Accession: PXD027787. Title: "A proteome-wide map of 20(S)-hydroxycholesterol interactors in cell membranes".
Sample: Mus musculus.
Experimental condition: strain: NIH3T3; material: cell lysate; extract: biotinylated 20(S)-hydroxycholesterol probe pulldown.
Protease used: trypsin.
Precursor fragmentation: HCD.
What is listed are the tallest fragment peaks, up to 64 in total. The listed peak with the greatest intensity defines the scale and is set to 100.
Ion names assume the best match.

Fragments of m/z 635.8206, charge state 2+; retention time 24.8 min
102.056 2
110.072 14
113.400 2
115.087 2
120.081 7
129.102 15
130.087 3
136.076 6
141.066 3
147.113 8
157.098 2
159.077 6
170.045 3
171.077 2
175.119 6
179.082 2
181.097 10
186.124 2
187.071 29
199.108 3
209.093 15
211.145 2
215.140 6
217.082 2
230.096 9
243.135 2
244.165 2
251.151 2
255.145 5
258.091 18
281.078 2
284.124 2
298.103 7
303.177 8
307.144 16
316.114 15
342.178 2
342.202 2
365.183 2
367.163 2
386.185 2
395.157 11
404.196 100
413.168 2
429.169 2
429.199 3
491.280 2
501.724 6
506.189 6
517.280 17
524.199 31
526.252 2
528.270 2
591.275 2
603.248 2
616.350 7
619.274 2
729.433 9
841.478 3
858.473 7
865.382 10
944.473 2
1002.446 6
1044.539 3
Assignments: 147.113 y1 +K, 307.144 y2 +C[Carbamidomethyl], 404.196 y3 +P, 517.280 y4 +I, 616.350 y5 +V, 729.433 y6 +L, 858.473 y7 +E, 1044.539 y9 +GE, 284.124 b3 +EPG, 413.168 b4 +E, 129.102 y1-H2O, 130.087 y1-NH3, 386.185 y3-H2O, 209.093 b2-H2O, 395.157 b4-H2O, 524.199 b5-H2O, 102.056 a1, 199.108 a2, 159.077 int. GE-CO, 187.071 int. GE, 211.145 int. IP, 215.140 int. EL-CO, 230.096 int. PC[Carbamidomethyl]-CO, 243.135 int. EL, 258.091 int. PC[Carbamidomethyl], 298.103 int. GEE-H2O, 316.114 int. GEE, 342.202 int. ELV, 429.199 int. GEEL, 526.252 int. PGEEL
Candidate sequences:
1. EPGEELVIPC[Carbamidomethyl]K	secure, 99%
PTMs: carbamidomethylation on C10
Precursor mass error: -0.7 ppm
Share of listed intensity explained: 73%
Measured neutral mass: 1269.627 Da
Residues the ladder does not order: E1-P2